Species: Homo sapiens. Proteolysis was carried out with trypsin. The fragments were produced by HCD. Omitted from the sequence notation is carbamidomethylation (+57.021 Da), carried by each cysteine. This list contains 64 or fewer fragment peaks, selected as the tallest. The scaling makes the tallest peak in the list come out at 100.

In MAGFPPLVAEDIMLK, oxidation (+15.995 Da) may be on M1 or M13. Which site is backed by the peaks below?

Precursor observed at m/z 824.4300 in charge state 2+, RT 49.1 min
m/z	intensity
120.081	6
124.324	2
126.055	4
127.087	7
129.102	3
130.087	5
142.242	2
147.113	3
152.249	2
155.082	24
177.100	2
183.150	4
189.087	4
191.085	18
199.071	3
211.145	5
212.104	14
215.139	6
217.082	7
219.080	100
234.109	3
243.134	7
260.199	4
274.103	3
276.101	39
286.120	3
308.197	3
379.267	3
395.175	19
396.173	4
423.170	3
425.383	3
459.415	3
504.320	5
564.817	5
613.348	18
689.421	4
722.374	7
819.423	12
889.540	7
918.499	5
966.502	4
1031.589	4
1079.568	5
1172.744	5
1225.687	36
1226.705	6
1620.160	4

So it is M1: M(ox)AGFPPLVAEDIMLK. It is M1, and not M13, that fits b2 at 219.080, b3 at 276.101 and y11 at 1225.687.

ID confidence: very high
Explained peaks: b2 219.080, b3 276.101, y11 1225.687, b2-CH4SO 155.082, a4 395.175, a2 191.085, y11 2+ 613.348, b3-CH4SO 212.104, y7 819.423, imm. F 120.081, y1-NH3 130.087, y10 2+ 564.817, y8 918.499, internal-PL 211.145, y4 504.320, y9 1031.589, y2 260.199, internal-PL-CO 183.150, y1-H2O 129.102, internal-PPL 308.197, b4 423.170, y1 147.113